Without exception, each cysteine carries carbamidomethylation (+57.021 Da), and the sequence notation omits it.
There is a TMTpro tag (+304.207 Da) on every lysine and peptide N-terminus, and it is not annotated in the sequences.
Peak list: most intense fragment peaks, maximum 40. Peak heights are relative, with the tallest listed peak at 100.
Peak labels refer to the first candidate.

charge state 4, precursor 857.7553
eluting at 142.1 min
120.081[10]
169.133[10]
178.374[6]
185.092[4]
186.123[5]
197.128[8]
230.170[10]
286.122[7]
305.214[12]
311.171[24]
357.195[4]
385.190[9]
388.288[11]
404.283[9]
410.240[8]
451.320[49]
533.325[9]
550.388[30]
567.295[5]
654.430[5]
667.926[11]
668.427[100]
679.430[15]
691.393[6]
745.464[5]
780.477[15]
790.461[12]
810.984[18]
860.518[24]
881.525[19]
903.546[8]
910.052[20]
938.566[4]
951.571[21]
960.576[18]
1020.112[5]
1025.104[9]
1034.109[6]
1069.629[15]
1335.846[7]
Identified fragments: 451.320 [y1 +K]; 550.388 [y2 +V]; 679.430 [y3 +E]; 780.477 [y4 +T]; 881.525 [y5 +T]; 404.283 [b1 +V]; 533.325 [b2 +E]; 691.393 [b4 +TG]; 790.461 [b5 +V]; 903.546 [b6 +L]; 1335.846 [b7 +K]; 668.427 [b7++]; 745.464 [b9++ +PG]; 810.984 [b10++ +M]; 860.518 [b11++ +V]; 910.052 [b12++ +V]; 960.576 [b13++ +T]; 1034.109 [b14++ +F]; 1069.629 [b15++ +A]; 951.571 [b13-H2O++]; 1025.104 [b14-H2O++]; 169.133 [int(PV-CO)]; 197.128 [int(PV)]; 286.122 [int(PGM)]; 311.171 [int(PVN)]; 385.190 [int(PGMV)]; 410.240 [int(PVNV)]; 120.081 [F immonium]; 305.214 [intact tag]
Match: VETGVLKPGMVVTFAPVNVTTEVK, 99%
PTMs: only the fixed ones; Calculated monoisotopic mass: 3426.9982 Da; Mass error: -1.8 ppm; Matched intensity: 88%; Cleavages seen: 18 of 23; Species: Mus musculus; Measured neutral mass: 3426.992 Da

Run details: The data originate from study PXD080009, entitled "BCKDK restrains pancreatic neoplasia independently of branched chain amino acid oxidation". The sample was obtained from Mus musculus. Sample conditions: material: pancreas tissue; extract: phosphopeptide enrichment (Fe-NTA). Peptides were generated by digestion with trypsin. Instrument: Orbitrap Fusion Lumos; fragmentation: HCD.